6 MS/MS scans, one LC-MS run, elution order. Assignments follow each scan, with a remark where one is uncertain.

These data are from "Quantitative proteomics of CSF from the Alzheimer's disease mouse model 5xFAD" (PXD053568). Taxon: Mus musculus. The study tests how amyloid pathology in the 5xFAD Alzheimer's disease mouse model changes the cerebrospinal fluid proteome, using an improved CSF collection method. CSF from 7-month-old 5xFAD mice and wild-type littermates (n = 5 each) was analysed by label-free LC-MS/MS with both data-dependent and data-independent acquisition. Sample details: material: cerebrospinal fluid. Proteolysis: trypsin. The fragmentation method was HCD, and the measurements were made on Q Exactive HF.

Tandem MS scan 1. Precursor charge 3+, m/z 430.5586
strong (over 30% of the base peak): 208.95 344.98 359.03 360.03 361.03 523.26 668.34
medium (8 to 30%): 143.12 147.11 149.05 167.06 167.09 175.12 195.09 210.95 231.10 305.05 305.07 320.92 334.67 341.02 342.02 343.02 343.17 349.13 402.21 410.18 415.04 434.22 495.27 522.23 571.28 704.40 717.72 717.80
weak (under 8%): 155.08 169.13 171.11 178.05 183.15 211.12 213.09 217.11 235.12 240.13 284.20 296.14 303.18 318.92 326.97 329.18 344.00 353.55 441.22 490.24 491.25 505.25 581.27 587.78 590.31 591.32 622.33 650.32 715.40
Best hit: H[Carbamidomethyl]TNLVPHGTEK [0.70] / [Carbamidomethyl]-HTNLVPHGTEK [0.15]
The site of the modification is ambiguous.
From protein: Murinoglobulin-1 (Mug1, P28665)
Measured neutral mass: 1288.654 Da
What each peak is (first sequence):
- y1, 147.11
- a1, 167.09
- b2, 296.14
- internal-TNL, 329.18
- y6++, 334.67
- b3, 410.18
- y4, 434.22
- a4, 495.27
- b4-H2O, 505.25
- internal-PHGTE, 522.23
- b4, 523.26
- y5, 571.28
- b5, 622.33
- y6-H2O, 650.32
- y6, 668.34

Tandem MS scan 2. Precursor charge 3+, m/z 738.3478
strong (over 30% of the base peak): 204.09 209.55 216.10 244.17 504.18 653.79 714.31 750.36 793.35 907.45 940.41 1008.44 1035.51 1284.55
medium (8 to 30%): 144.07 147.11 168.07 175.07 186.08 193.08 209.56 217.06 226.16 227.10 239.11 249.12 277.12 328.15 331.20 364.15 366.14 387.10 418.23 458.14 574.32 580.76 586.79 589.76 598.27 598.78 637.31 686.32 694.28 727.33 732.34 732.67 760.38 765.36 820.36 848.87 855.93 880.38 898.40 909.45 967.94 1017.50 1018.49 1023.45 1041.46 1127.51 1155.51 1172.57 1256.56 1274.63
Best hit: M[Oxidation]S[Dehydrated]ESAPLPETHQFGEGVSSPK [0.45] / M[Oxidation]SES[Dehydrated]APLPETHQFGEGVSSPK [0.20] / M[Oxidation]SE[Dehydrated]SAPLPETHQFGEGVSSPK [0.20]
The site of the modification is ambiguous.
From protein: Neurosecretory protein VGF (Vgf, Q0VGU4)
Measured neutral mass: 2212.022 Da
What each peak is (first sequence):
- y1, 147.11
- internal-SS, 175.07
- b2, 217.06
- y2-H2O, 226.16
- internal-PE, 227.10
- internal-TH, 239.11
- y2, 244.17
- internal-PET, 328.15
- y3, 331.20
- y4, 418.23
- b5, 504.18
- y6, 574.32
- b11-H2O++, 580.76
- y11++, 586.79
- b11++, 589.76
- y12++, 637.31
- b12++, 653.79
- a7, 686.32
- b7, 714.31
- b13++, 727.33
- precursor-H2O+++, 732.34
- precursor-NH3+++, 732.67
- y14++, 750.36
- y8, 760.38
- b8-H2O, 793.35
- b15++, 820.36
- b16++, 848.87
- b17++, 898.40
- y9, 907.45
- b9, 940.41
- y10-H2O, 1017.50
- y10-NH3, 1018.49
- b10-H2O, 1023.45
- y10, 1035.51
- b10, 1041.46
- y11, 1172.57

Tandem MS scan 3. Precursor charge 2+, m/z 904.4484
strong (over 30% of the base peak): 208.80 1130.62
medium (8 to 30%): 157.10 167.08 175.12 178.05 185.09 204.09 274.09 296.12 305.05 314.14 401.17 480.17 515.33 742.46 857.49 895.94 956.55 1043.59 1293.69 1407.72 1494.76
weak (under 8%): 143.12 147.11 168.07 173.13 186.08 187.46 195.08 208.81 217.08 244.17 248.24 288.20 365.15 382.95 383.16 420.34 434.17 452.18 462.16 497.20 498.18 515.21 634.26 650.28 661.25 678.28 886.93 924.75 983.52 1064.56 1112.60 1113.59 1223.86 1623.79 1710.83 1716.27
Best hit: PSESNYSSVDNLNLLR [0.99]
Mods: none
Formula: C76H122N22O29
From protein: Secretogranin-3 (Scg3, P47867)
Measured neutral mass: 1806.882 Da
What each peak is:
- a2, 157.10
- b2-H2O, 167.08
- y1, 175.12
- b2, 185.09
- internal-SE, 217.08
- y2, 288.20
- b3-H2O, 296.12
- b3, 314.14
- internal-SNY, 365.15
- b4-H2O, 383.16
- b4, 401.17
- internal-SNYS, 452.18
- b5-H2O, 497.20
- b5-NH3, 498.18
- b5, 515.21
- y4, 515.33
- a6, 650.28
- b6-NH3, 661.25
- b6, 678.28
- y6, 742.46
- y7, 857.49
- precursor-NH3++, 895.94
- y8, 956.55
- y9, 1043.59
- y10-H2O, 1112.60
- y10-NH3, 1113.59
- y10, 1130.62
- y11, 1293.69
- y12, 1407.72
- y13, 1494.76
- y14, 1623.79
- y15, 1710.83

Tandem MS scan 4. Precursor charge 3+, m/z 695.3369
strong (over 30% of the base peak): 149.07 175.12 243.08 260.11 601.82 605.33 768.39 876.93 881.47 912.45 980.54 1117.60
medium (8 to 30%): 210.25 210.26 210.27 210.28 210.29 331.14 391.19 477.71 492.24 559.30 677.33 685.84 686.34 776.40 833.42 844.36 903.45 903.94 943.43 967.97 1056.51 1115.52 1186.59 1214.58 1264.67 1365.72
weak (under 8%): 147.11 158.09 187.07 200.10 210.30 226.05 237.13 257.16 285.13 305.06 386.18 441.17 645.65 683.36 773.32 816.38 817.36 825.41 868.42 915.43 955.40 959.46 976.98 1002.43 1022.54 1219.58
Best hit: MQASNGETFHVLYLTTDR as its M+1 isotope [0.99]
Mods: none
Formula: C90H139N25O30S
From protein: Semaphorin-7A (Sema7a, Q9QUR8)
Measured neutral mass: 2082.989 Da (M+1 peak)
What each peak is:
- y1-NH3, 158.09
- y1, 175.12
- internal-GE, 187.07
- internal-QA, 200.10
- internal-HV, 237.13
- b2-NH3, 243.08
- b2, 260.11
- internal-FH, 285.13
- b3, 331.14
- internal-TFH, 386.18
- y3, 391.19
- y4, 492.24
- y9++, 559.30
- y5, 605.33
- y11++, 683.36
- y6, 768.39
- y13++, 776.40
- y14++, 833.42
- y15-NH3++, 868.42
- y15++, 876.93
- y7, 881.47
- y16-H2O++, 903.45
- y16-NH3++, 903.94
- y16++, 912.45
- y17-NH3++, 967.97
- y8, 980.54
- y9, 1117.60
- y10, 1264.67
- y11, 1365.72

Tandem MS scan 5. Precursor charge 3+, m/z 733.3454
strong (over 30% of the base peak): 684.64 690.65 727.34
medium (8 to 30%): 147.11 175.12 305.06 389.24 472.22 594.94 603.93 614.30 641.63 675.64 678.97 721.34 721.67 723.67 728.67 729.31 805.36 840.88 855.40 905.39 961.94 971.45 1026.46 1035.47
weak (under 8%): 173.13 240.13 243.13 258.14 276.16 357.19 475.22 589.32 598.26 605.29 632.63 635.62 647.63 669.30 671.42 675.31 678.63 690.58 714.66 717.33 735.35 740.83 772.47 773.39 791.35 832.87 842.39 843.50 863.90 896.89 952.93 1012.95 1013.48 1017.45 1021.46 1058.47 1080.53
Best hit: RAEDQELESLSAIEAELEK plus a calcium ion in place of two protons (+37.947 Da), site not determined [0.90]
From protein: Chromogranin-A (Chga, P26339)
Measured neutral mass: 2197.014 Da
What each peak is:
- y1, 147.11
- internal-EL, 243.13
- y2-H2O, 258.14
- y2, 276.16
- b3, 357.19
- y3, 389.24
- b4, 472.22
- y5, 589.32
- y11-H2O++, 605.29
- y11++, 614.30
- precursor-H2O+++, 727.34
- b6, 729.31
- y13++, 735.35
- y14-NH3++, 791.35
- b14++, 805.36
- b15++, 840.88
- y15-NH3++, 855.40
- y15++, 863.90
- b16-NH3++, 896.89
- b16++, 905.39
- b17-H2O++, 952.93
- b17++, 961.94
- b8, 971.45
- y18-NH3++, 1012.95
- b18-H2O++, 1017.45
- y18++, 1021.46
- b18++, 1026.46
- b9, 1058.47

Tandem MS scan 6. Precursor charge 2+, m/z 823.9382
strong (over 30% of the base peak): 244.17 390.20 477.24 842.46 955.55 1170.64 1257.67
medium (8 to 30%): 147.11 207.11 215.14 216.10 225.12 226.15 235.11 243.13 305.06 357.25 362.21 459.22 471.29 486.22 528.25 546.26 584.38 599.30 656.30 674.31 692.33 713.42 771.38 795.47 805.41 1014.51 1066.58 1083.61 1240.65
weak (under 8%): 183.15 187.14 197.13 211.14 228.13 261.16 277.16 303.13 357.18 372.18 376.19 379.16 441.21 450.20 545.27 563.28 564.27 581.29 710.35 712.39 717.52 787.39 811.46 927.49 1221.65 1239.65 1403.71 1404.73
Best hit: [Formyl]-TLFSSQIEELNLPK [0.90]
Mods: formylation on the N-terminus
Formula: C74H119N17O25
From protein: Serine (or cysteine) peptidase inhibitor, clade A, member 3K (Serpina3k, A0A0R4J0I1)
Measured neutral mass: 1645.862 Da
What each peak is:
- y1, 147.11
- internal-LP-CO, 183.15
- internal-FS-CO, 207.11
- internal-LP, 211.14
- a2, 215.14
- internal-SQ, 216.10
- b2-H2O, 225.12
- y2-H2O, 226.15
- internal-LN, 228.13
- internal-FS, 235.11
- b2, 243.13
- y2, 244.17
- internal-LF, 261.16
- internal-SSQ, 303.13
- internal-ELN, 357.18
- y3, 357.25
- a3, 362.21
- internal-IEE, 372.18
- b3, 390.20
- internal-FSSQ, 450.20
- b4-H2O, 459.22
- y4, 471.29
- b4, 477.24
- internal-EELN, 486.22
- b5-H2O, 546.26
- b5, 564.27
- y5, 584.38
- b6-H2O, 674.31
- b6, 692.33
- y6, 713.42
- b7-H2O, 787.39
- b7, 805.41
- y7, 842.46
- y8, 955.55
- y9-NH3, 1066.58
- y9, 1083.61
- y10, 1170.64
- y11-H2O, 1239.65
- y11-NH3, 1240.65
- y11, 1257.67
- b12, 1403.71
- y12, 1404.73